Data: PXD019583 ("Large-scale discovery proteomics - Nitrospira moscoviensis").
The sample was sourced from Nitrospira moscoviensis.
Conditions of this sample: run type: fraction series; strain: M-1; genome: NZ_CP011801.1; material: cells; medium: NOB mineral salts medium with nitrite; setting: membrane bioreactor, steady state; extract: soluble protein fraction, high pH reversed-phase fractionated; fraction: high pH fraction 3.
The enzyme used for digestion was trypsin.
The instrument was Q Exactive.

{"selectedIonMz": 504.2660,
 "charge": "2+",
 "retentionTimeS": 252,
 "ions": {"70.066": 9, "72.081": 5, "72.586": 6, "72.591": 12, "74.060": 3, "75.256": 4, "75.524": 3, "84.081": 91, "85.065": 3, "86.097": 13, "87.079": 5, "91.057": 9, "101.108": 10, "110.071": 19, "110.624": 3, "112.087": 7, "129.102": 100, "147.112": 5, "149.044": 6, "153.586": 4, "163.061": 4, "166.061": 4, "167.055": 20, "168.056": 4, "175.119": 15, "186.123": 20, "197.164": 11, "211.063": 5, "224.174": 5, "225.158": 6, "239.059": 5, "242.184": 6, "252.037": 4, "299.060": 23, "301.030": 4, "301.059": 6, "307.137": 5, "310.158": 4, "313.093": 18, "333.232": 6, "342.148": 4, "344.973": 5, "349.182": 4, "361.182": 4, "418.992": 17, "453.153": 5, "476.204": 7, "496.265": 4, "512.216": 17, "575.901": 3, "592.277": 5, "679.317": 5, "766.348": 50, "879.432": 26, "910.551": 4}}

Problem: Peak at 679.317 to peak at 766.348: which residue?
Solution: The gap comes to 87.031. The residue that fits is serine (S), residue mass 87.032.

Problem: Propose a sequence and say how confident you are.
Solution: KLSSGQMTR - 99%

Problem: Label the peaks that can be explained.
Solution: immonium K-NH3 84.081 | y7 766.348 | y8 879.432 | y1 175.119 | immonium L/I 86.097 | a1 101.108 | immonium R-NH3 112.087 | b2 242.184 | b2-NH3 225.158 | y6 679.317 | b2-H2O 224.174 | immonium T 74.060

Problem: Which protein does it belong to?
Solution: ABC-type transport system, ATP-binding component (NITMOv2_3673, A0A0K2GGH9), residues 134 to 142.

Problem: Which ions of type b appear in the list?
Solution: b2.

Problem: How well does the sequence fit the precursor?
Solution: Taking 504.2688 as the calculated m/z, the error equals -5.5 ppm.

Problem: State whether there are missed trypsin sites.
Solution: Number missed: 1, directly after K1.